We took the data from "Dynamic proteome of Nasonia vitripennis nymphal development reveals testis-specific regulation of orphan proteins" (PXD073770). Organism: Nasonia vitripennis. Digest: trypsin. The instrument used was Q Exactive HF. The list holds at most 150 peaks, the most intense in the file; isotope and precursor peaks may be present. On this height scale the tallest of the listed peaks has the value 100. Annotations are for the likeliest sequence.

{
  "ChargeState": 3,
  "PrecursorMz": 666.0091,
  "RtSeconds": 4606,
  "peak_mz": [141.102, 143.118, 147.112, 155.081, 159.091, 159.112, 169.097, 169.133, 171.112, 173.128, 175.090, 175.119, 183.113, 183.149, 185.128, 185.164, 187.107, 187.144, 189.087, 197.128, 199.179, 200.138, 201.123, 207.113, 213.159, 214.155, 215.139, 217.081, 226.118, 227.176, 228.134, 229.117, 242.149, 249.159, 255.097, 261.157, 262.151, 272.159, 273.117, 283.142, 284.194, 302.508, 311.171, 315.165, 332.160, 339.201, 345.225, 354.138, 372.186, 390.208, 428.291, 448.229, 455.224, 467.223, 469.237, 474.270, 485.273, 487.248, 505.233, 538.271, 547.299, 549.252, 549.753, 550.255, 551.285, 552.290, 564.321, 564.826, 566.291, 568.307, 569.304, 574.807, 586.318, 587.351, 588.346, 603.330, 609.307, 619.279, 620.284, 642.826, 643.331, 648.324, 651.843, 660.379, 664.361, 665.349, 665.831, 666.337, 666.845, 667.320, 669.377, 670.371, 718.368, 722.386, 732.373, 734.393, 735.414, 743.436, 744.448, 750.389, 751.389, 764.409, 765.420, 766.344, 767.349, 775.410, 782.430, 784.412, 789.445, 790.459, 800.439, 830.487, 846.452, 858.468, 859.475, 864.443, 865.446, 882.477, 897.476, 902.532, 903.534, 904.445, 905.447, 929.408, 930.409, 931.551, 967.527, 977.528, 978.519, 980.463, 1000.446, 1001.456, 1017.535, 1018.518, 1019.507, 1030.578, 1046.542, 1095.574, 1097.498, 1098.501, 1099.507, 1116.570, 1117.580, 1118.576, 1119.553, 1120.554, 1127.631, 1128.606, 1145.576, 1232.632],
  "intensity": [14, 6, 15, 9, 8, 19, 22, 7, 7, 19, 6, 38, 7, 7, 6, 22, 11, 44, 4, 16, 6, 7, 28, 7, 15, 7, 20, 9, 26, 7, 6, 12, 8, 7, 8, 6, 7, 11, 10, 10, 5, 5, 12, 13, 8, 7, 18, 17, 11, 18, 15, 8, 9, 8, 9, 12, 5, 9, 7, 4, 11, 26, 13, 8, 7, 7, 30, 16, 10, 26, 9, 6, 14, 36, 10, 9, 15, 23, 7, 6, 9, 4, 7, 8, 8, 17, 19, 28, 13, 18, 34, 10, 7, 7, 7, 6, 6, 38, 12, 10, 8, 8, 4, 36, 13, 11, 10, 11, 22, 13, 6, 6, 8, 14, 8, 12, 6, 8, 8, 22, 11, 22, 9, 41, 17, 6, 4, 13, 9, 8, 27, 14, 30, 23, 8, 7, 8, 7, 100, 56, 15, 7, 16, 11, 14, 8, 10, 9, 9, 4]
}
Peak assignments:
- y1 +R, 175.119
- y3 +SQ, 390.208
- y4 +D, 505.233
- y5 +N, 619.279
- y6 +F, 766.344
- y7 +Y, 929.408
- y8 +A, 1000.446
- y9 +P, 1097.498
- y9^2+, 549.252
- b2 +TI, 215.139
- b5 +SNA, 487.248
- b6 +V, 586.318
- b2-18, 197.128
- b5-18, 469.237
- b6-18, 568.307
- a2, 187.144
- SNA internal, 273.117
- AVI internal, 284.194
- ISN internal, 315.165
- PAY internal, 332.160
- SNAV internal, 372.186
- y9^2+ isotope, 549.753
- y9^2+ 2nd isotope, 550.255
- y5 isotope, 620.284
- y6 isotope, 767.349
- y7 isotope, 930.409
- y8 isotope, 1001.456
- y9 isotope, 1098.501
- y9 2nd isotope, 1099.507
Plausible peptides:
- TISNAVITVPAYFNDSQR [0.99]
Modifications: none | Elemental formula: C88H138N24O29 | Calculated mass: 1995.0062 Da | Backbone bonds with an ion: 11 of 17 | Protein match: Heat shock 70 kDa protein cognate 4 (100120280, A0A7M7GD64) | Location: 138-155 | Observed mass: 1995.005 Da